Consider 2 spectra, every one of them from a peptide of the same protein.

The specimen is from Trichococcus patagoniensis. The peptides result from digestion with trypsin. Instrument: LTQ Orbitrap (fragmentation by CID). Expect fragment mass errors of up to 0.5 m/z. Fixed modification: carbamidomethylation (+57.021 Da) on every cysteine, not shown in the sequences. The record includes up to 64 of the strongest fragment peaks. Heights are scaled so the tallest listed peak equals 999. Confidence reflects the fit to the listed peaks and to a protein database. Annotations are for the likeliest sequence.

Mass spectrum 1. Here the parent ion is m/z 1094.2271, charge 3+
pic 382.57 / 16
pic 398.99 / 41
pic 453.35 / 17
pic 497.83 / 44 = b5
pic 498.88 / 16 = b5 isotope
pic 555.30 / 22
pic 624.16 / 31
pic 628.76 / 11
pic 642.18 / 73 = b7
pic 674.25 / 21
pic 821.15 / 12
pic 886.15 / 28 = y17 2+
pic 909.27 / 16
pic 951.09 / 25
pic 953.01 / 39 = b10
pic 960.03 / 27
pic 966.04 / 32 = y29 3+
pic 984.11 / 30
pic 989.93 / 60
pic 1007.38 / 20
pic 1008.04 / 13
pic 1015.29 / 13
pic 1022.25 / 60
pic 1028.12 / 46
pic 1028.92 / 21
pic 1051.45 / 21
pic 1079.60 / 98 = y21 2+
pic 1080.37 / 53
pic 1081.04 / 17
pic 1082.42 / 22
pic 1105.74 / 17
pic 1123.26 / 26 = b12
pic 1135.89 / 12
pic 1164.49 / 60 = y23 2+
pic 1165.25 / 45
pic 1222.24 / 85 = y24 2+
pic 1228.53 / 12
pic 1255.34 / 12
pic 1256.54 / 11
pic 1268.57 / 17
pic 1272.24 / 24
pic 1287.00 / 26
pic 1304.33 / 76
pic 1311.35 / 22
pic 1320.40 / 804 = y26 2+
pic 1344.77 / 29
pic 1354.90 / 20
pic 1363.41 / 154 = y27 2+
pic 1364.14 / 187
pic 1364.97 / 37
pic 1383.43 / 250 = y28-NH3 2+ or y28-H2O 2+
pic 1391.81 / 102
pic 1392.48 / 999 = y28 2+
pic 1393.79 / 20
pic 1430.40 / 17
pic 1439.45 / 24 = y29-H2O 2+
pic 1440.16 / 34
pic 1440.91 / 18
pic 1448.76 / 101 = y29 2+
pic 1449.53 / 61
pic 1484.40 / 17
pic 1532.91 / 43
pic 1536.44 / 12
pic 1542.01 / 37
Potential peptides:
* VVDALGSPVDGLGSIETTGTRPVENAAPGVMDR	99%

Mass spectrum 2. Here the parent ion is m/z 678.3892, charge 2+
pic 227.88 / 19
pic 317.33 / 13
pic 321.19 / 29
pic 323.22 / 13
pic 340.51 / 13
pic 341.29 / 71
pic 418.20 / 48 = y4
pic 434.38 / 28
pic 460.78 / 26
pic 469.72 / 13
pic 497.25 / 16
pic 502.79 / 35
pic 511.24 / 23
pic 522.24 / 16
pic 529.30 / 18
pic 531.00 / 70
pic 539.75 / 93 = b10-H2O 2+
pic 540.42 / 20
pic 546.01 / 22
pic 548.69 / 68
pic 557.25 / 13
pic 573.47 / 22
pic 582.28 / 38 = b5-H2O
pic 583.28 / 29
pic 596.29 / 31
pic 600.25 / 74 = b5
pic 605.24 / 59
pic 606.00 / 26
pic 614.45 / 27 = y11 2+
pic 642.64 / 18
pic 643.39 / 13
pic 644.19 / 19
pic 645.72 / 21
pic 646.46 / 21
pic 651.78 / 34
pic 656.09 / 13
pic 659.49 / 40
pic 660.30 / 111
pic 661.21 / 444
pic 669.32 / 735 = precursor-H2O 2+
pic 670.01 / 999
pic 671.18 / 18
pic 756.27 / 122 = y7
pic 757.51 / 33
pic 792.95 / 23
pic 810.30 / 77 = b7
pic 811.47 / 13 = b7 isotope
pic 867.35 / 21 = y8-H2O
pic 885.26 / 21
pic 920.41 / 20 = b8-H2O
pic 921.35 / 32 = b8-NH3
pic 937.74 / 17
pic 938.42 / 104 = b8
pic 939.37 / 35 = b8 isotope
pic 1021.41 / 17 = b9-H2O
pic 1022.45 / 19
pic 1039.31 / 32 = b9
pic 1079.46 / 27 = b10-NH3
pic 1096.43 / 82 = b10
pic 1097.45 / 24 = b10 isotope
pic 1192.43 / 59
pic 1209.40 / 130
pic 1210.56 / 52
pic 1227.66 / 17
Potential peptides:
* QSVREPLQTGLK	99%

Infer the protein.
ATP synthase subunit alpha (atpA, A0A2T5IN56).

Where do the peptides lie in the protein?
VVDALGSPVDGLGSIETTGTRPVENAAPGVMDR (107-139), QSVREPLQTGLK (140-151).

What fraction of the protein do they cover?
9% of the protein: 45 of 503 residues.